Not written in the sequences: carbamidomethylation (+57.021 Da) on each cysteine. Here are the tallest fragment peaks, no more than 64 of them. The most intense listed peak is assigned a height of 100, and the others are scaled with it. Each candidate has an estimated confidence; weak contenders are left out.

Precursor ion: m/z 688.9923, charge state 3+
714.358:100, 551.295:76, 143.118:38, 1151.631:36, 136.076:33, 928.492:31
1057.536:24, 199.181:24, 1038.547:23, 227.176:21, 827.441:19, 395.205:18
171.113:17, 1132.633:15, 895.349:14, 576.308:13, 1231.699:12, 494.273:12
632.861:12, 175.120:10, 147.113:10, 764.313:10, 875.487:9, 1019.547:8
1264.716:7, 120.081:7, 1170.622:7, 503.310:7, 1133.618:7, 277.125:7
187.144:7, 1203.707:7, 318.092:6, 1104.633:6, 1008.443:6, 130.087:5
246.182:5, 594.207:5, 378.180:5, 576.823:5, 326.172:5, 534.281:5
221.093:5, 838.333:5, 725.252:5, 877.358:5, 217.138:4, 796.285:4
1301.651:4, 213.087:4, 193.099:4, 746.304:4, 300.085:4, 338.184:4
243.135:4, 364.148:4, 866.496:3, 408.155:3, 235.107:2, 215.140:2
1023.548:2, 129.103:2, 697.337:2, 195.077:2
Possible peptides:
#1 AVDDSFEMIETLYGVGYR | 0.99
Modified residues: none | Elemental formula: C92H137N21O31S | Mass error: +2.0 ppm | Share of listed intensity explained: 62% | Bonds covered: 12 of 17 | Order taken from the database: A1-V2, D3-E7
Peaks accounted for: 175.120 = y1, 338.184 = y2, 395.205 = y3, 494.273 = y4, 551.295 = y5, 714.358 = y6, 827.441 = y7, 928.492 = y8, 1057.536 = y9, 1170.622 = y10, 1301.651 = y11, 171.113 = b2, 764.313 = b7, 895.349 = b8, 1008.443 = b9, 378.180 = y3-17, 697.337 = y6-17, 746.304 = b7-18, 143.118 = a2, 187.144 = internal TL-28, 193.099 = internal YG-28, 215.140 = internal TL, 221.093 = internal YG, 235.107 = internal SF, 243.135 = internal IE, 300.085 = internal DDS-18, 318.092 = internal DDS, 120.081 = imm(F), 136.076 = imm(Y)

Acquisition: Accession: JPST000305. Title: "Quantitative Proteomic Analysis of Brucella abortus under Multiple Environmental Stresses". Sample source (organism): Brucella abortus. Sample conditions: strain: 104-M; material: cells. Proteins were subjected to digestion with trypsin. Mass spectrometer used: Q Exactive.